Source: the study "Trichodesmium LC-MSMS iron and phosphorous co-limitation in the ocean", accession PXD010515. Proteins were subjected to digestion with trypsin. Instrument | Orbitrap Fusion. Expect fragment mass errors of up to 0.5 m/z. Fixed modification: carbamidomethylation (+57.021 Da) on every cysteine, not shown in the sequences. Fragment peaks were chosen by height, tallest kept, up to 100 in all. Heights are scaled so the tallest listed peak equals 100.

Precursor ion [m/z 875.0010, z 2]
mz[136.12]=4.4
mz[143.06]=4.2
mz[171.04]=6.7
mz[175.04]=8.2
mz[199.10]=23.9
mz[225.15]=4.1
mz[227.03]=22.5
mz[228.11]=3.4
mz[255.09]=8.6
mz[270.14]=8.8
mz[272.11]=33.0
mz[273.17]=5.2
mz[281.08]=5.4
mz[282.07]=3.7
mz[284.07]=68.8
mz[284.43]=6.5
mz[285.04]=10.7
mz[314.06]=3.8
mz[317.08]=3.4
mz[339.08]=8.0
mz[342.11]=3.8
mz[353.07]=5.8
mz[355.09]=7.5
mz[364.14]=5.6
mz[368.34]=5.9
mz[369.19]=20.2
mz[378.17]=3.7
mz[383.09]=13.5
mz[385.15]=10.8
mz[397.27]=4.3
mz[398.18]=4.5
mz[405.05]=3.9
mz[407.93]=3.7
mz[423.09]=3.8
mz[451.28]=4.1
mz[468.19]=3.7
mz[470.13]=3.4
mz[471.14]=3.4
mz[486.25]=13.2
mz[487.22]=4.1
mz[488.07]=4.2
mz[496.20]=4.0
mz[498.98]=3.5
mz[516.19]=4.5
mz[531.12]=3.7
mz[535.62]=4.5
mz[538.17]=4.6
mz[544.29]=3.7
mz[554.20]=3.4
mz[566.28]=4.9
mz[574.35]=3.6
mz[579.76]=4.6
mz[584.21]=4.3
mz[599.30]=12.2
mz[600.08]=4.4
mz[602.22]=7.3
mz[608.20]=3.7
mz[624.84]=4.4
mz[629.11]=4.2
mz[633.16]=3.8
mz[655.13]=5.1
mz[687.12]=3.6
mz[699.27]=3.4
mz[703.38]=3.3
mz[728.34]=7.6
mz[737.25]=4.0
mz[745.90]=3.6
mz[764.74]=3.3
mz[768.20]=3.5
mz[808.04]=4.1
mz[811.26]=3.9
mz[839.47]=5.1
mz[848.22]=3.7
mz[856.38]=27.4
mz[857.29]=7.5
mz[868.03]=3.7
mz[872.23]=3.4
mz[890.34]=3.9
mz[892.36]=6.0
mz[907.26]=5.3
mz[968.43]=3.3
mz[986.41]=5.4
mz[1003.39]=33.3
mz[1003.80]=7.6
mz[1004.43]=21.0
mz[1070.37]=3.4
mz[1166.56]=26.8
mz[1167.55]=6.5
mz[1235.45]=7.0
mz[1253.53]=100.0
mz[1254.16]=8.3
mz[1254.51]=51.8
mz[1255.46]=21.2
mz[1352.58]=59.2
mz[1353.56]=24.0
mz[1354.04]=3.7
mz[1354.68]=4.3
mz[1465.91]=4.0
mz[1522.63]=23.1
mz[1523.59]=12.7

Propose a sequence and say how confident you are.
#1 ILGLVSYFQELTIPR - 99%

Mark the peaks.
y10+ 1253.53
b3+ 284.07
y11+ 1352.58
y8+ 1003.39
y2+ 272.11
y7+ 856.38
y9+ 1166.56
y11+ 13C 1353.56
a2+ 199.10
y13+ 1522.63
b2+ 227.03
a4+ 369.19
y4+ 486.25
y13+ 13C 1523.59
y5+ 599.30
y3+ 385.15
y2-NH3+ 255.09
y1+ 175.04
y7+ 13C 857.29
y9+ 13C 1167.55
y8-NH3+ 986.41
imm(Y) 136.12
b4+ 397.27
y4+ 13C 487.22
b5+ 496.20

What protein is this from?
Putative sensor protein (Tery_4298, Q10WT1), residues 384 to 398.

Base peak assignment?
m/z 1253.53 corresponds to y10+, i.e. the last 10 residues (SYFQELTIPR), charge 1+.

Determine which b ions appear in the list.
b2, b3, b4 and b5.